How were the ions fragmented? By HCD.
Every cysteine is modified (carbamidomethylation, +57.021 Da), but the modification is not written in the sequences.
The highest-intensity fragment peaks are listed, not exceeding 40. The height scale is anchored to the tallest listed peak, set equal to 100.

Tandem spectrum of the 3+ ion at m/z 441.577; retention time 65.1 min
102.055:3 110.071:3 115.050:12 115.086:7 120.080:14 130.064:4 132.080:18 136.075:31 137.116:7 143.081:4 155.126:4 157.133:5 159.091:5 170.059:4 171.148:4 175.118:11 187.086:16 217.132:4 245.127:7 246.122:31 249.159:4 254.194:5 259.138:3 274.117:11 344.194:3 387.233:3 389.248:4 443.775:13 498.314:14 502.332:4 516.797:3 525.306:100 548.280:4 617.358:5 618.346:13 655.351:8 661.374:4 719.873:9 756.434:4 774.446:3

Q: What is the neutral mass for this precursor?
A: It is 1321.709 Da, since (m/z − 1.00728) × 3 gives that value.

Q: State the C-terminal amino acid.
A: Arginine, written R.

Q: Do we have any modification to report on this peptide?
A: No, none.

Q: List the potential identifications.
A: SWYLRDIITR
How sure: 0.99

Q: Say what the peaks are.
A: 175.118: y1+ +R | 389.248: y3+ +IT | 502.332: y4+ +I | 617.358: y5+ +D | 387.233: y6++ +R | 443.775: y7++ +L | 525.306: y8++ +Y | 618.346: y9++ +W | 274.117: b2+ +SW | 259.138: y2-NH3+ | 756.434: y6-NH3+ | 516.797: y8-NH3++ | 246.122: a2+ | 548.280: int. YLRD | 136.075: Imm-Y | 159.091: Imm-W

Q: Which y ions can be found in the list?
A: y1, y3, y4, y5, y6, y7, y8 and y9.

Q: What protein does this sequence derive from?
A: Delta(3,5)-Delta(2,4)-dienoyl-CoA isomerase, mitochondrial (ECH1, Q13011), residues 139 to 148.

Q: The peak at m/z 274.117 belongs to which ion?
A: The identity of the m/z 274.117 peak is b2+: the first 2 residues (SW), charge 1+.